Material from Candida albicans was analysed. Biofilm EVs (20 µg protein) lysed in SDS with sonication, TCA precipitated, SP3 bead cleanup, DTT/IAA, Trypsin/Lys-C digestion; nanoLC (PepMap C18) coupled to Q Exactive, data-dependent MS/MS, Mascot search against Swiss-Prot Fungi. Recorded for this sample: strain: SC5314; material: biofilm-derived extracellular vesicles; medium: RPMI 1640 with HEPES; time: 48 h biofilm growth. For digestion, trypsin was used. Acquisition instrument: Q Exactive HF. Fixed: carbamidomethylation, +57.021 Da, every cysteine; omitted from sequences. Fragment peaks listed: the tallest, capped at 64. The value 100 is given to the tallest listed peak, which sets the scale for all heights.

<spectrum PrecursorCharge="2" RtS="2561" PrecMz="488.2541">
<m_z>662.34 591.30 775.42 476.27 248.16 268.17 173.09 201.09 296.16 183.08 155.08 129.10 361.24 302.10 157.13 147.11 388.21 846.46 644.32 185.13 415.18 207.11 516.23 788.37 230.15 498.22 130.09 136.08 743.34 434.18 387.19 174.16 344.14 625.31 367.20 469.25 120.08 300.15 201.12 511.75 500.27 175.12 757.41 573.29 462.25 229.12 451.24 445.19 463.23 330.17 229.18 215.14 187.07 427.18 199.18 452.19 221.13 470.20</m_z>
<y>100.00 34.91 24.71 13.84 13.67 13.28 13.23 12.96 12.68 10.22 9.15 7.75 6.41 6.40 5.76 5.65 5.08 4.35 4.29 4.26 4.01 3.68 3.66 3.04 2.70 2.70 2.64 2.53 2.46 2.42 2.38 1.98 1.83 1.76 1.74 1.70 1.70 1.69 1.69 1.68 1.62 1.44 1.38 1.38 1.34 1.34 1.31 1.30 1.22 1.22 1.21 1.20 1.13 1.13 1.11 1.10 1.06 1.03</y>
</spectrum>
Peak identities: 662.34 -> y6; 591.30 -> y5; 775.42 -> y7; 476.27 -> y4; 248.16 -> y2; 173.09 -> a2; 201.09 -> b2; 296.16 -> b3-H2O; 183.08 -> b2-H2O; 129.10 -> y1-H2O; 361.24 -> y3; 302.10 -> internal-ADD; 157.13 -> internal-AI-CO; 147.11 -> y1; 388.21 -> y7^2; 846.46 -> y8; 644.32 -> y6-H2O; 185.13 -> internal-AI; 415.18 -> internal-IADD; 230.15 -> y2-H2O; 130.09 -> y1-NH3; 344.14 -> internal-DDL; 367.20 -> b4-H2O; 300.15 -> internal-IAD; 201.12 -> internal-DL-CO; 757.41 -> y7-H2O; 573.29 -> y5-H2O; 229.12 -> internal-DL; 445.19 -> internal-DDLT; 330.17 -> internal-DLT; 215.14 -> internal-LT; 187.07 -> internal-AD
Peptide call: EAIADDLTK, 0.99
Elemental formula: C41H70N10O17
Calculated monoisotopic mass: 974.4920 Da
Mass error: +1.6 ppm
Share of listed intensity explained: 82%
Bond coverage: 8 of 8
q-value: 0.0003
From protein: protein disulfide-isomerase (PDI1, A0A1D8PR99)
Protein's organism: Candida albicans
Precursor neutral mass: 974.494 Da
Residues whose order the peaks leave open: none